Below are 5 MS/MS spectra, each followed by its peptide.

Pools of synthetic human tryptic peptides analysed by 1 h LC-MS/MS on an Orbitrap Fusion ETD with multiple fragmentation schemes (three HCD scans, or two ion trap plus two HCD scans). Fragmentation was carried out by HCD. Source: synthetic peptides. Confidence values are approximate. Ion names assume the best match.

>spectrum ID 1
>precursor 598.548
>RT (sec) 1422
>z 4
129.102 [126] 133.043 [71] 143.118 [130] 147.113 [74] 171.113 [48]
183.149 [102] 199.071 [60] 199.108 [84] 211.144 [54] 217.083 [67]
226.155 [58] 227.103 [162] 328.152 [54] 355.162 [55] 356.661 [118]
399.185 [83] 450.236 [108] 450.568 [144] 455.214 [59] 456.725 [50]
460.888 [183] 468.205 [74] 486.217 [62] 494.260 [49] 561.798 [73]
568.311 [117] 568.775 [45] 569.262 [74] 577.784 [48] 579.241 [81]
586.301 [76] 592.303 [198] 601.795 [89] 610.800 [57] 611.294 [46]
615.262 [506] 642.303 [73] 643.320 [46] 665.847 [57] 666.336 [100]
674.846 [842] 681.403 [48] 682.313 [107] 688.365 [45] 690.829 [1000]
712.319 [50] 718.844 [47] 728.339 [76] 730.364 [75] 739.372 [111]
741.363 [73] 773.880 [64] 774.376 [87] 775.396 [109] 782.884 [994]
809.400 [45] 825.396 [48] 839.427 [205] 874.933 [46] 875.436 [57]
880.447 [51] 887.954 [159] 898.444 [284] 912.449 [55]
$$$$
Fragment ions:
mz,ion
129.102,y(1)-18
133.043,immonium C(cam)
143.118,a(2)
147.113,y(1)
171.113,b(2)
183.149,int(IP-28)
199.108,int(PE-28)
211.144,int(IP)
226.155,int(PK)
227.103,int(PE)
355.162,int(PEQ)
456.725,y(8)^2
460.888,y(12)^3
568.311,int(PKSPSA)
568.775,y(10)-18^2
569.262,y(10)-17^2
577.784,y(10)^2
610.800,b(12)-17^2
642.303,y(11)^2
643.320,b(6)
682.313,y(12)-17^2
688.365,y(6)
690.829,y(12)^2
773.880,y(14)-18^2
774.376,y(14)-17^2
775.396,y(7)
782.884,y(14)^2
809.400,b(8)-18
874.933,y(16)^2
875.436,y(16)^2+i
898.444,b(9)
912.449,y(8)
Interpretation: GIC(+57.02)PKSPSAIPEQNHSLNDQAK
Posterior probability: 99%
Alternative assignments: nothing close
Monoisotopic mass: 2390.1649 Da

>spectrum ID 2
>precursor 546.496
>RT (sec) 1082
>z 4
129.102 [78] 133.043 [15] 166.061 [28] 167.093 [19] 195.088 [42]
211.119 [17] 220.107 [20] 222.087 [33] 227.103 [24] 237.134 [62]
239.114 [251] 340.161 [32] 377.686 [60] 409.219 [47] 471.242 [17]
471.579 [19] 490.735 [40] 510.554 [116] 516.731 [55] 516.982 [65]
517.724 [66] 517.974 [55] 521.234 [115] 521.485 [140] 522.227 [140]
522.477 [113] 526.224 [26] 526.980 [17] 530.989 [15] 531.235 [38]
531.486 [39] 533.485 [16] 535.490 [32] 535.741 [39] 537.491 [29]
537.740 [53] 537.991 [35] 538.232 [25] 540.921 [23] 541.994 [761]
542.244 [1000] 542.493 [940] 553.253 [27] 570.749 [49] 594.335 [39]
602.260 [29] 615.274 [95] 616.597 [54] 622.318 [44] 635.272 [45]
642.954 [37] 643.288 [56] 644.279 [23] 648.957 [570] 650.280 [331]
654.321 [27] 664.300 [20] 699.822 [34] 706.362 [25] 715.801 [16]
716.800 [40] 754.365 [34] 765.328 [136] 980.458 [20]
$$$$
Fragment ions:
mz,ion
133.043,immonium C(cam)
211.119,a(2)
227.103,int(PE)
239.114,b(2)
340.161,b(3)
377.686,y(6)^2
409.219,y(3)
490.735,y(8)^2
510.554,y(12)^3
521.234,y(17)^4
521.485,y(17)^4+i
526.224,b(5)
541.994,prec-18^4
542.244,prec-17^4
542.493,prec-17^4+i
553.253,y(13)^3
570.749,y(9)^2
594.335,y(5)
602.260,b(10)^2
615.274,y(15)^3
635.272,y(10)^2
648.957,y(16)^3
654.321,b(6)
716.800,y(11)^2
754.365,y(6)
765.328,y(12)^2
980.458,y(8)
Interpretation: THTGEKPYEC(+57.02)PEC(+57.02)GKSFR
Posterior probability: 99%
Alternative assignments: nothing close
Monoisotopic mass: 2181.9572 Da

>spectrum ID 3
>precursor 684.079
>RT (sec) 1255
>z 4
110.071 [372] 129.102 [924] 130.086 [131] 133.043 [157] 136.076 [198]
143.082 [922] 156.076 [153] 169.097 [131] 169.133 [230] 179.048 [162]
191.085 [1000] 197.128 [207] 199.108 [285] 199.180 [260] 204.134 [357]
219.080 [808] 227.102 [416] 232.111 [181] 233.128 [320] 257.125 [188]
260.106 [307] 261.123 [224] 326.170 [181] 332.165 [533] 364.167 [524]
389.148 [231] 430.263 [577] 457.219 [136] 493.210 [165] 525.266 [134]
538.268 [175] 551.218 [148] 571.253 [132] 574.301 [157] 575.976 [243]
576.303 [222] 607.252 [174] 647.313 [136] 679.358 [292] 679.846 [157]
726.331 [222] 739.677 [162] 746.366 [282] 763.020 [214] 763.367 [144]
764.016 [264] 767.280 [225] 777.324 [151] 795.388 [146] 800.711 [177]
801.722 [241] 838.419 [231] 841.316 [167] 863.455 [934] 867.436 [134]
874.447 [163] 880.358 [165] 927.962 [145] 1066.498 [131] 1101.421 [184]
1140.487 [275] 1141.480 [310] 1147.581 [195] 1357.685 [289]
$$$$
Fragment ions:
mz,ion
110.071,immonium H
129.102,y(1)-18
130.086,y(1)-17
133.043,immonium C(cam)
136.076,immonium Y
191.085,a(2)
204.134,y(2)
219.080,b(2)
332.165,b(3)
364.167,y(3)
493.210,y(4)
551.218,y(9)^2
679.358,b(12)-18^2
679.846,b(12)-17^2
841.316,y(7)
1101.421,y(9)
Interpretation: SMLIIHQRTHTGEKPYTC(+57.02)SEC(+57.02)GK
Posterior probability: 90%
Alternative assignments: nothing close
Monoisotopic mass: 2732.2833 Da

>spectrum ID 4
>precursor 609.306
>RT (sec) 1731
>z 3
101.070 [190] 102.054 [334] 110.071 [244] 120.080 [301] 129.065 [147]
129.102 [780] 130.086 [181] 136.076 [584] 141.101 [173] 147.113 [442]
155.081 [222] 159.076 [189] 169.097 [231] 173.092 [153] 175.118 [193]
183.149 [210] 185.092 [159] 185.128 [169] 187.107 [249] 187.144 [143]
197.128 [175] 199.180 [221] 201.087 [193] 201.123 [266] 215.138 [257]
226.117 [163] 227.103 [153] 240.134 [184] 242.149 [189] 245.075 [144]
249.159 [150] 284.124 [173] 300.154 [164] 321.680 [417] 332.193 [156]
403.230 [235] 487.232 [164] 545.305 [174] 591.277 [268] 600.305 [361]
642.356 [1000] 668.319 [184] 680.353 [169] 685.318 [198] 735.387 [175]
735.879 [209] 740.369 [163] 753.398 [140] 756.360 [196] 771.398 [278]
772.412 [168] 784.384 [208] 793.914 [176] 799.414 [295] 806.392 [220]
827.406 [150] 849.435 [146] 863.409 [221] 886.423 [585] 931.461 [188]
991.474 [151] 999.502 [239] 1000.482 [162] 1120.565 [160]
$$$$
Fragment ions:
mz,ion
101.070,a(2)
102.054,immonium E
129.065,b(2)
129.102,y(1)-18
130.086,y(1)-17
147.113,y(1)
240.134,int(PAA)
300.154,int(ALD)
321.680,y(7)^2
332.193,y(3)
403.230,y(4)
545.305,y(6)
642.356,y(7)
685.318,b(10)
753.398,y(8)-18
756.360,b(11)
771.398,y(8)
827.406,b(12)
849.435,y(20)^2
886.423,y(9)
999.502,y(10)
Interpretation: GAGSAAAAGAAALDEPAAAGQK
Posterior probability: 99%
Alternative assignments: nothing close
Monoisotopic mass: 1824.8966 Da

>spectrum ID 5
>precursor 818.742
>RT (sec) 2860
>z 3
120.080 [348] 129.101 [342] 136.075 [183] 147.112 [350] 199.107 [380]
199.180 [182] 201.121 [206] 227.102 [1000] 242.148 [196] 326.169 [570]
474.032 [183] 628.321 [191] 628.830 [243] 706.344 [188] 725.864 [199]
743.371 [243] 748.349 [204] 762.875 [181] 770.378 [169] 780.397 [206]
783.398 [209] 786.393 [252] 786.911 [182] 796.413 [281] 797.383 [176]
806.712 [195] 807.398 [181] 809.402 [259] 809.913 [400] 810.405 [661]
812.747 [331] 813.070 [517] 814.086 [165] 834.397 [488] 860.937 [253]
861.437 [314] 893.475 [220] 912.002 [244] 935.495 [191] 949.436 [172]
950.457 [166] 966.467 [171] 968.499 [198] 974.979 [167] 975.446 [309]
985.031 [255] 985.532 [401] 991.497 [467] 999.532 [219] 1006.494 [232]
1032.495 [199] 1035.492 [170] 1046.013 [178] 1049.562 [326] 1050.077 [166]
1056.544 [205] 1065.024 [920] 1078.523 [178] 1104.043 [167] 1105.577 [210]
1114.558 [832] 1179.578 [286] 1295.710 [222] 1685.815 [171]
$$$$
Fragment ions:
mz,ion
120.080,immonium F
129.101,y(1)-18
147.112,y(1)
199.107,a(2)
227.102,b(2)
326.169,b(3)
628.321,b(11)^2
743.371,y(19)^3
786.393,y(20)^3
812.747,prec-18^3
813.070,prec-17^3
834.397,y(7)
860.937,y(15)^2
861.437,y(15)^2+i
949.436,y(8)
991.497,y(17)^2
1046.013,b(18)-17^2
1065.024,y(18)^2
1114.558,y(19)^2
Interpretation: PEVFNFSAIHLIHDPQDFAEK
Posterior probability: 90%
Alternative assignments: nothing close
Monoisotopic mass: 2453.2016 Da